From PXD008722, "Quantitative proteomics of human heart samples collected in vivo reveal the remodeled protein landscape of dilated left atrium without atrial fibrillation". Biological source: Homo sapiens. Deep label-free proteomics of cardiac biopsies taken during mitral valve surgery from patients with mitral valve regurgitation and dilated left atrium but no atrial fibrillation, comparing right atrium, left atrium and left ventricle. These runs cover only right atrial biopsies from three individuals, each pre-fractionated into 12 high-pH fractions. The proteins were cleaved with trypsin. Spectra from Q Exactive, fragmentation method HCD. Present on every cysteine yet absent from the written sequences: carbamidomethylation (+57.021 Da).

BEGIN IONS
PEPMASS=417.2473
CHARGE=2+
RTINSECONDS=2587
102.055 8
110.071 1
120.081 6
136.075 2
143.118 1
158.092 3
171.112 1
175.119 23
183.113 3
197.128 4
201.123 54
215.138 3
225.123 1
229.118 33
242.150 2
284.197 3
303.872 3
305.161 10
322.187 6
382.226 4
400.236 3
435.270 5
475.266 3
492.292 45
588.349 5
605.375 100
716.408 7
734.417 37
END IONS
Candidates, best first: {"VELGLFR": 0.99}
Modified residues: none
Formula: C39H64N10O10
Monoisotopic mass: 832.4807 Da
Precursor mass error: -0.8 ppm
Matched intensity: 93%
Species: Homo sapiens
Neutral mass: 832.480 Da
Fragment matches: 102.055 -> imm(E), 120.081 -> imm(F), 143.118 -> internal LG-CO, 158.092 -> y1-NH3, 171.112 -> internal LG, 175.119 -> y1, 201.123 -> a2, 229.118 -> b2, 284.197 -> internal LGL, 305.161 -> y2-NH3, 322.187 -> y2, 435.270 -> y3, 475.266 -> y4-NH3, 492.292 -> y4, 588.349 -> y5-NH3, 605.375 -> y5, 716.408 -> y6-H2O, 734.417 -> y6